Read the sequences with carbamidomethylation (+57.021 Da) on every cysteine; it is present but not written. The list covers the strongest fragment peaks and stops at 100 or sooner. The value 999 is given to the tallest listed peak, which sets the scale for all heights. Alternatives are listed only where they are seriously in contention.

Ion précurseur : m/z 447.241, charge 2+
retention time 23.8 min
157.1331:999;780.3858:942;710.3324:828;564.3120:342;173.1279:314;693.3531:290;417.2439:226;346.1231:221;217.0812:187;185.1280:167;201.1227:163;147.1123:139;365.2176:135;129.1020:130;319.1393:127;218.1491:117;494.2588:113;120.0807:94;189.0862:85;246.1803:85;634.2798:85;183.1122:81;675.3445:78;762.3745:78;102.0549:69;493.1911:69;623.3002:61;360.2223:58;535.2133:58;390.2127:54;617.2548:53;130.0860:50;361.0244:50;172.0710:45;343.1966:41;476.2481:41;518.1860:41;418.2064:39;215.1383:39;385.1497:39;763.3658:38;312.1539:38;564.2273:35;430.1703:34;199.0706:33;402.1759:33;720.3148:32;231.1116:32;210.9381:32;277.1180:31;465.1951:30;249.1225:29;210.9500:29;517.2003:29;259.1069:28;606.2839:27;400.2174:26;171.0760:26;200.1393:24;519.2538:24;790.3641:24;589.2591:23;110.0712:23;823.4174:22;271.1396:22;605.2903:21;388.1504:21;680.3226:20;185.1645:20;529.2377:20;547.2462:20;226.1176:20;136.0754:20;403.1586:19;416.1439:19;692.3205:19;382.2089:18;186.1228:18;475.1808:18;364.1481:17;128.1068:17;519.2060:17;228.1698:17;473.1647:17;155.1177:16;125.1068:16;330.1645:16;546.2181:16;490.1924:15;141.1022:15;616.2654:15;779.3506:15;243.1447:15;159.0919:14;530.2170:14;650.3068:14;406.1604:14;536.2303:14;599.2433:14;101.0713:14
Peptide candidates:
  ISEFGNVK 99%
Explained intensity: 43%
Neutral mass: 892.467 Da
Fragment assignments:
147.1123: y1
246.1803: y2
360.2223: y3
417.2439: y4
564.3120: y5
693.3531: y6
780.3858: y7
201.1227: b2
330.1645: b3
129.1020: y1-H2O
130.0860: y1-NH3
228.1698: y2-H2O
343.1966: y3-NH3
400.2174: y4-NH3
675.3445: y6-H2O
762.3745: y7-H2O
763.3658: y7-NH3
183.1122: b2-H2O
312.1539: b3-H2O
173.1279: a2
271.1396: internal GNV
319.1393: internal FGN
364.1481: internal SEF
418.2064: internal FGNV
102.0549: Imm-E
120.0807: Imm-F
Probably mixed in: AISEEFAK (2+, m/z 447.73): b2 185.1280, y2 218.1491, y3 365.2176, y4 494.2588, y5 623.3002, y6 710.3324, y7 823.4174

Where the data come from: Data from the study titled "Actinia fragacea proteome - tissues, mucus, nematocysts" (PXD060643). The sample under study is from Actinia fragacea. Sample conditions: material: nematocysts; extract: SDT buffer protein extract, trypsin digest. The protease here was trypsin. Measured on Q Exactive HF.